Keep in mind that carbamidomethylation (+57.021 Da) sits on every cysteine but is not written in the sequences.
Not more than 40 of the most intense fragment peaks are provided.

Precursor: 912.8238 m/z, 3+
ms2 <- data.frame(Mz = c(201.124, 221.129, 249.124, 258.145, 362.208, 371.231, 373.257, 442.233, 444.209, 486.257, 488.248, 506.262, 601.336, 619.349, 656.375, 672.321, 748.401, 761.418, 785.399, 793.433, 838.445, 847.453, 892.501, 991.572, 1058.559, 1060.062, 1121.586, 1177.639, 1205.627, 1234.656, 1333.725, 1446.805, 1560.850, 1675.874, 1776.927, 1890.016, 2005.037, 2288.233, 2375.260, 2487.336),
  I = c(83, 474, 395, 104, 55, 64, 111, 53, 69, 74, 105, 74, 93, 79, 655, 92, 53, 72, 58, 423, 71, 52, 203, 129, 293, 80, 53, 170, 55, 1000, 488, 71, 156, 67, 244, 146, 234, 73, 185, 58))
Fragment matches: 201.124: internal-IS; 221.129: a2; 249.124: b2; 258.145: internal-ISG; 362.208: b3; 371.231: internal-ISGL; 373.257: y3; 442.233: internal-DNLV; 444.209: internal-ITDN; 488.248: b5-H2O; 506.262: b5; 601.336: b6-H2O; 619.349: b6; 656.375: y6; 793.433: y7; 838.445: y16 2+; 847.453: b8; 892.501: y8; 991.572: y9; 1177.639: y11; 1234.656: y12; 1333.725: y13; 1446.805: y14; 1560.850: y15; 1675.874: y16; 1776.927: y17; 1890.016: y18; 2005.037: y19; 2288.233: y22; 2375.260: y23
Rank 1: TFISGLLDITDNLVGGEVVHPADVVR
Chance of being right: 0.99
Molecular formula: C122H198N32O39
Share of listed intensity explained: 87%
Cleavages seen: 19 of 25
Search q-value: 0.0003
Protein match: NAD-specific glutamate dehydrogenase (gdhB2, A0ABY3Z564)
Protein positions: 920-945
Neutral mass: 2735.450 Da
Order taken from the database: T1-F2, G16-E17, P21-D23, V24-R26

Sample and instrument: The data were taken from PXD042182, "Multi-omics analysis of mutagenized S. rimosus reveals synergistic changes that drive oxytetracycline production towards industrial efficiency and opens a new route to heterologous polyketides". Material from Streptomyces rimosus subsp. rimosus was analysed. Conditions of this sample: material: cells. The proteins underwent trypsin digestion. Which instrument? Q Exactive HF. The software merged each recognised isotope cluster into one peak at charge 1.